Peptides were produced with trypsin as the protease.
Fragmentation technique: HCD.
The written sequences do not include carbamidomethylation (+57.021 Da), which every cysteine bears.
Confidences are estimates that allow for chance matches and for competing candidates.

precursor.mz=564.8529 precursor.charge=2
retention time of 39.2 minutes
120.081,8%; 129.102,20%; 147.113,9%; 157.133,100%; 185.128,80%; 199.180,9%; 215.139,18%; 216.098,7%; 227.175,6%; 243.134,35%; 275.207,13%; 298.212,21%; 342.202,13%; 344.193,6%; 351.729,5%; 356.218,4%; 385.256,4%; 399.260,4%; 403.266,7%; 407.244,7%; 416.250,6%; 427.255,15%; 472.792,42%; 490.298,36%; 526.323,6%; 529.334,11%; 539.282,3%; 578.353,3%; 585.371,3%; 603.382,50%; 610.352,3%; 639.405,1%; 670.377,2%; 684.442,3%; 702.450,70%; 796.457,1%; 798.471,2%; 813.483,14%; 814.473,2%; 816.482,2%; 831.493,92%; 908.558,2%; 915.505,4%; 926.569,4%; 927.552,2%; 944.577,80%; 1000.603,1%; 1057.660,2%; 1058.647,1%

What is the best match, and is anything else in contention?
ALLEVLSQKK
Probability: 0.99

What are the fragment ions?
y1 +K 147.113
y2 +K 275.207
y3 +Q 403.266
y4 +S 490.298
y5 +L 603.382
y6 +V 702.450
y6(2+) 351.729
y7 +E 831.493
y7(2+) 416.250
y8 +L 944.577
y8(2+) 472.792
y9 +L 1057.660
y9(2+) 529.334
b2 +AL 185.128
b3 +L 298.212
b4 +E 427.255
b5 +V 526.323
b6 +L 639.405
y1-H2O 129.102
y3-H2O 385.256
y5-H2O 585.371
y6-H2O 684.442
y7-H2O 813.483
y7-NH3 814.473
y7-H2O(2+) 407.244
y8-H2O 926.569
y8-NH3 927.552
a2 157.133
a4 399.260
LL-CO internal 199.180
LE-CO internal 215.139
SQ internal 216.098
LL internal 227.175
LE internal 243.134
LEV internal 342.202
SQK internal 344.193
LLE internal 356.218

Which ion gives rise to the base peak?
The ion observed at m/z 157.133 is a2. It represents the first 2 residues (AL), charge 1+, minus CO.

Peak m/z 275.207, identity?
That's y2 at m/z 275.207, in other words the last 2 residues (KK), charge 1+.

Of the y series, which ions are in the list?
y1, y2, y3, y4, y5, y6, y7, y8 and y9.